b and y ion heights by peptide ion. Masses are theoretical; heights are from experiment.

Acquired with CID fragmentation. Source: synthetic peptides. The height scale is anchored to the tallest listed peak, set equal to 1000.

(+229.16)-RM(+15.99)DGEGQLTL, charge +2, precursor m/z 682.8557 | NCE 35
233.150 77 (y2)
386.271 154 (b1)
417.702 154 (b5²⁺)
510.243 423 (b7²⁺)
531.314 77 (y5)
533.307 38 (b2)
566.785 692 (b8²⁺)
617.308 1000 (b9²⁺)
648.334 961 (b3)
660.356 77 (y6)
717.378 385 (y7)
834.398 231 (b5)
1019.478 77 (b7)
1132.562 77 (b8)

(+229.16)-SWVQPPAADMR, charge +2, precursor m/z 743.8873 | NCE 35
306.159 970 (y2)
317.202 100 (b1)
421.186 20 (y3)
503.282 200 (b2)
563.261 30 (y5)
602.350 350 (b3)
660.313 70 (y6)
757.366 560 (y7)
827.461 20 (b5)
885.425 120 (y8)
984.493 150 (y9)
995.551 40 (b7)
1066.588 40 (b8)
1170.572 130 (y10)
1181.615 1000 (b9)
1312.656 40 (b10)

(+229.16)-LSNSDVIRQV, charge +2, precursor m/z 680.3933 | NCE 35
343.254 97 (b1)
402.246 32 (y3)
515.330 65 (y4)
544.329 65 (b3)
557.825 387 (b8²⁺)
614.398 516 (y5)
621.854 774 (b9²⁺)
631.361 1000 (b4)
729.425 32 (y6)
746.388 581 (b5)
845.457 161 (b6)
958.541 129 (b7)
1017.532 161 (y9)

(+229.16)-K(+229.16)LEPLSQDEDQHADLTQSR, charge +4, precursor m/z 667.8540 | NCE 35
262.151 20 (y2)
294.218 30 (b1²⁺)
302.674 20 (y5²⁺)
350.760 40 (b2²⁺)
390.210 40 (y3)
415.281 430 (b3²⁺)
433.869 30 (y11³⁺)
464.236 260 (y8²⁺)
472.211 20 (y12³⁺)
491.257 140 (y4)
520.349 410 (b5²⁺)
528.265 150 (y9²⁺)
563.865 90 (b6²⁺)
581.603 30 (y15³⁺)
585.779 110 (y10²⁺)
587.428 110 (b1)
604.341 300 (y5)
613.954 60 (y16³⁺)
627.895 630 (b7²⁺)
650.300 670 (y11²⁺)
656.968 80 (y17³⁺)
685.408 510 (b8²⁺)
689.025 430 (b14³⁺)
700.512 10 (b2)
707.813 40 (y12²⁺)
719.368 430 (y6)
726.720 90 (b15³⁺)
749.930 220 (b9²⁺)
760.402 30 (b16³⁺)
771.843 20 (y13²⁺)
790.405 510 (y7)
803.088 50 (b17³⁺)
807.443 1000 (b10²⁺)
815.359 40 (y14²⁺)
829.555 110 (b3)
832.099 130 (b18³⁺)
871.901 690 (y15²⁺)
920.427 120 (y16²⁺)
927.464 100 (y8)
1039.692 10 (b5)
1055.523 10 (y9)
1126.724 10 (b6)
1299.592 10 (y11)

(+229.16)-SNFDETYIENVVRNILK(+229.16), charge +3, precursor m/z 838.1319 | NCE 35
301.726 37 (y3²⁺)
376.276 556 (y1)
431.245 74 (b2)
436.798 37 (y5²⁺)
489.360 241 (y2)
535.866 19 (y7²⁺)
578.314 93 (b3)
592.887 963 (y8²⁺)
602.444 204 (y3)
657.409 148 (y9²⁺)
693.341 685 (b4)
713.951 185 (y10²⁺)
716.487 259 (y4)
795.482 815 (y11²⁺)
822.383 204 (b5)
846.006 37 (y12²⁺)
872.588 37 (y5)
898.954 148 (b13²⁺)
910.528 1000 (y13²⁺)
923.431 259 (b6)
955.976 167 (b14²⁺)
968.041 241 (y14²⁺)
971.656 93 (y6)
1012.518 259 (b15²⁺)
1041.575 148 (y15²⁺)
1069.060 352 (b16²⁺)
1070.725 259 (y7)
1086.494 333 (b7)
1098.597 241 (y16²⁺)
1184.768 37 (y8)
1199.578 130 (b8)
1313.810 74 (y9)
1328.621 130 (b9)
1426.894 19 (y10)
1442.664 56 (b10)
1640.801 19 (b12)

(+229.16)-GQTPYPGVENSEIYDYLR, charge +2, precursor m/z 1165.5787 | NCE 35
415.250 200 (b2)
451.266 460 (y3)
516.298 420 (b3)
566.293 50 (y4)
613.351 20 (b4)
729.357 120 (y5)
776.414 780 (b5)
777.875 200 (y13²⁺)
842.441 250 (y6)
859.407 20 (y14²⁺)
873.467 10 (b6)
930.488 80 (b7)
958.457 40 (y16²⁺)
971.483 50 (y7)
1029.557 190 (b8)
1058.515 120 (y8)
1172.558 160 (y9)
1272.642 100 (b10)
1301.601 210 (y10)
1359.674 40 (b11)
1400.669 60 (y11)
1457.691 110 (y12)
1488.717 180 (b12)
1554.743 1000 (y13)
1601.801 120 (b13)
1717.807 50 (y14)
1764.864 30 (b14)
1814.859 700 (y15)
1879.891 350 (b15)
1915.907 80 (y16)

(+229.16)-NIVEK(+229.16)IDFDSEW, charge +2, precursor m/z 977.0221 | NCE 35
344.213 50 (b1)
457.297 60 (b2)
556.366 60 (b3)
578.379 80 (b6²⁺)
635.892 520 (b7²⁺)
685.408 90 (b4)
709.426 80 (b8²⁺)
766.940 1000 (b9²⁺)
798.294 10 (y6)
810.456 100 (b10²⁺)
874.977 560 (b11²⁺)
911.378 20 (y7)
1042.666 30 (b5)
1155.750 30 (b6)
1268.636 50 (y8)
1270.777 50 (b7)
1397.679 40 (y9)
1496.747 40 (y10)
1609.831 20 (y11)

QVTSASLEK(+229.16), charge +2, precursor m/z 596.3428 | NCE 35
228.134 60 (b2)
329.182 70 (b3)
353.221 20 (y4²⁺)
376.276 1000 (y1)
432.255 80 (y6²⁺)
482.779 170 (y7²⁺)
487.251 190 (b5)
505.318 830 (y2)
532.313 140 (y8²⁺)
574.283 600 (b6)
618.402 340 (y3)
687.367 200 (b7)
705.434 650 (y4)
776.472 140 (y5)
816.410 180 (b8)
863.504 180 (y6)
964.551 290 (y7)
1063.620 20 (y8)

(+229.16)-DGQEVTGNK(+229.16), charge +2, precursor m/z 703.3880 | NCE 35
345.197 660 (b1)
374.232 20 (y5²⁺)
376.276 260 (y1)
402.219 70 (b2)
438.753 10 (y6²⁺)
490.319 110 (y2)
502.782 50 (y7²⁺)
530.277 300 (b3)
531.293 160 (y8²⁺)
547.340 380 (y3)
648.388 1000 (y4)
659.320 940 (b4)
747.456 550 (y5)
758.388 420 (b5)
859.436 220 (b6)
876.499 370 (y6)
916.457 70 (b7)
1004.557 90 (y7)
1030.500 270 (b8)
1061.579 850 (y8)